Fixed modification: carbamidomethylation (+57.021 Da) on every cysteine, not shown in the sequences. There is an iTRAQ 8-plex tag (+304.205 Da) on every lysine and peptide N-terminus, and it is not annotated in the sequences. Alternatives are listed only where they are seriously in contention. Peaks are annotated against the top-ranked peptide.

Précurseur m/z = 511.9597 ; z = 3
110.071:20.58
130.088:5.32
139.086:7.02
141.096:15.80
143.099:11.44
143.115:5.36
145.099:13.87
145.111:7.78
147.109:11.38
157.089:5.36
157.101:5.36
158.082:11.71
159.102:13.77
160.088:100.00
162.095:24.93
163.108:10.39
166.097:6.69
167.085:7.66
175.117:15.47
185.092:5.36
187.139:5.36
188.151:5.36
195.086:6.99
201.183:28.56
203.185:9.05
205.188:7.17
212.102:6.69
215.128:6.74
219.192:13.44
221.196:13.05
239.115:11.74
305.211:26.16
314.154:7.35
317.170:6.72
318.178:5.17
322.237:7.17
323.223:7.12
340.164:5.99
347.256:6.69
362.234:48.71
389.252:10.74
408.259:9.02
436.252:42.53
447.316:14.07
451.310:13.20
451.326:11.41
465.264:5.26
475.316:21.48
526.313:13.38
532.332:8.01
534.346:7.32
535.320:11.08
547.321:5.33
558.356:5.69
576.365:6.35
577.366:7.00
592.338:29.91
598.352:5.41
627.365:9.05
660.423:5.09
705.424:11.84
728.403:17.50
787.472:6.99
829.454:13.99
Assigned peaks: 175.117 y1 +R; 389.252 y3 +TL; 526.313 y4 +H; 627.365 y5 +T; 728.403 y6 +T; 829.454 y7 +T; 436.252 b1 +M; 535.320 b2 +V; 592.338 b3 +G; 705.424 b4 +L; 408.259 a1; 110.071 Imm-H; 305.211 tag ion
Proposed sequence: MVGLTTTHTLR 99%
Mods: only the fixed ones; Molecular formula: C59[13C]7H116N19[15N]O19S; Theoretical neutral mass: 1532.8652 Da; Error: -5.1 ppm; Share of listed intensity explained: 28%; Bond coverage: 9 of 10; Source protein: EPM2A-interacting protein 1 (Epm2aip1, Q8VEH5); Organism: Mus musculus; Observed mass: 1532.857 Da

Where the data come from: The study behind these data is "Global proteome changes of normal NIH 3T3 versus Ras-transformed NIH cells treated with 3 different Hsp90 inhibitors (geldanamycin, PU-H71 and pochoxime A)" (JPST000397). Sample source (organism): Mus musculus. Recorded for this sample: material: cultured fibroblast cells; time: 24 h treatment; medium: DMEM with 10% fetal bovine serum; mixed in run: normal NIH-3T3 and Ras-transformed NIH-3T3 cells treated with vehicle (DMSO), geldanamycin, PU-H71 or pochoxime A. Proteolytic enzyme: trypsin. Source instrument: TripleTOF 5600.